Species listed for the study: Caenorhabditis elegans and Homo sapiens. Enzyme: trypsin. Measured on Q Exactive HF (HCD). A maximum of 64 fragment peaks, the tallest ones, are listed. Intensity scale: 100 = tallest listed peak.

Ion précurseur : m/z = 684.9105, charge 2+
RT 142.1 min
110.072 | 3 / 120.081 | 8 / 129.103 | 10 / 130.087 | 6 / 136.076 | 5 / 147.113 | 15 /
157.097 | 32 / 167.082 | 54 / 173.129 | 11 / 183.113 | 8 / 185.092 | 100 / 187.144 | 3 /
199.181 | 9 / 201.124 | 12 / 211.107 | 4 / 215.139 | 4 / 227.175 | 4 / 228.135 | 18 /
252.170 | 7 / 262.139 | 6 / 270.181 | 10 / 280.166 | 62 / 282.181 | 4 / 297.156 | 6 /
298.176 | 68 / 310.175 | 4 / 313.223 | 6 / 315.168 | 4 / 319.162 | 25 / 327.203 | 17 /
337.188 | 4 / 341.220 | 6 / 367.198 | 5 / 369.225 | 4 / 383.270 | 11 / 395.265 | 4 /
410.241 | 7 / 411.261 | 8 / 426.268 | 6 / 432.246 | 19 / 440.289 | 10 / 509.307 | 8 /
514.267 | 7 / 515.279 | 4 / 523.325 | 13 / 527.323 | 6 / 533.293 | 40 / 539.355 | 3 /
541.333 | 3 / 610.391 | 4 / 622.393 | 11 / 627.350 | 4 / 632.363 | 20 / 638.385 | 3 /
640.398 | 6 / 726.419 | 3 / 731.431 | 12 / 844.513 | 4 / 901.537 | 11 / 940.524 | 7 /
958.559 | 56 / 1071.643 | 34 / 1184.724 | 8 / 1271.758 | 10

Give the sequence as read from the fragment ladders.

Charge 2+ and m/z 684.9105 put the neutral mass of the precursor at 1367.806 Da.

Start at 19.018 (water plus a proton) and follow the y series from the C-terminus:
y1 147.113: +128.095 = K
y2 262.139: +115.026 = D
y3 319.162: +57.023 = G
y4 432.246: +113.084 = L/I
y5 533.293: +101.047 = T
y6 632.363: +99.070 = V
y7 731.431: +99.068 = V
y8 844.513: +113.082 = L/I
y9 901.537: +57.024 = G
y10 958.559: +57.022 = G
y11 1071.643: +113.084 = L/I
y12 1184.724: +113.081 = L/I
y13 1271.758: +87.034 = S
Step from the last y ion to MH+: 97.06 = P

b series | from N-terminus | start H+ (1.007):
b2 185.092: +184.085 = a gap (could be P + S, in either order)
b3 298.176: +113.084 = L/I
b4 411.261: +113.085 = L/I
b ion 638.385: +227.124 = a gap (could be A + R, or L/I + N, or Q + V, in either order)

Assigned peptide PSILGGLVVTIGDK, theoretical mass 1367.802 Da. Caveat: nothing in these steps tells L from I.

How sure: confident
Marked peaks: 129.103 [y1-H2O], 130.087 [y1-NH3], 147.113 [y1], 157.097 [a2], 167.082 [b2-H2O], 173.129 [internal-SI-CO], 183.113 [internal-SI-H2O], 185.092 [b2], 187.144 [internal-TI-CO], 199.181 [internal-IL-CO], 201.124 [internal-SI], 215.139 [internal-TI], 227.175 [internal-IL], 228.135 [internal-LGG], 262.139 [y2], 270.181 [a3], 280.166 [b3-H2O], 298.176 [b3], 319.162 [y3], 327.203 [internal-GGLV], 341.220 [internal-ILGG], 411.261 [b4], 432.246 [y4], 515.279 [y5-H2O], 527.323 [y11-H2O++], 533.293 [y5], 610.391 [a7], 632.363 [y6], 638.385 [b7], 731.431 [y7], 844.513 [y8], 901.537 [y9], 958.559 [y10], 1071.643 [y11], 1184.724 [y12], 1271.758 [y13]